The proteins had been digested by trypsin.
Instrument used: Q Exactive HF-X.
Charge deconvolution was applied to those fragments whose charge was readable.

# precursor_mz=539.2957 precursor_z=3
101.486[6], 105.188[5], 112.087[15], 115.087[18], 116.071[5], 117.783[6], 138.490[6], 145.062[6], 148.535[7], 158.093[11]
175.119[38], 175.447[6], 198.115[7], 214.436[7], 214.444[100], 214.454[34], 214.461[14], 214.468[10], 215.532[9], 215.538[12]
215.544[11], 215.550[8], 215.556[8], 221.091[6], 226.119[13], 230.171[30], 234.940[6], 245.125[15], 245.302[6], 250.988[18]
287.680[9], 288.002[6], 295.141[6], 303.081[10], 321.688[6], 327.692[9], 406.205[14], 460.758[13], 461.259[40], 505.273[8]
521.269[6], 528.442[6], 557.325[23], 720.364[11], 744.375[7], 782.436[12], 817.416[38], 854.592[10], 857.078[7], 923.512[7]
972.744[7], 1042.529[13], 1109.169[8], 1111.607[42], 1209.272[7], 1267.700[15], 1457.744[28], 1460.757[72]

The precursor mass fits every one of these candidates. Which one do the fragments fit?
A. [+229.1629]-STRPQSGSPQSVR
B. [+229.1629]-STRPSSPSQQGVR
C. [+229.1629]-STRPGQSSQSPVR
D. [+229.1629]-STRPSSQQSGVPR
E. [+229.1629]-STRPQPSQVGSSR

Best fit: E

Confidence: 99%
Annotation: 112.087: R-17 immonium, 158.093: y1-17, 175.119: y1, 230.171: intact tag, 245.125: y2-17, 287.680: b3(2+), 327.692: b4-17(2+), 406.205: y4, 505.273: y5, 557.325: b3-17, 720.364: y7, 782.436: b5-17, 817.416: y8, 1042.529: y10, 1111.607: b8, 1267.700: b10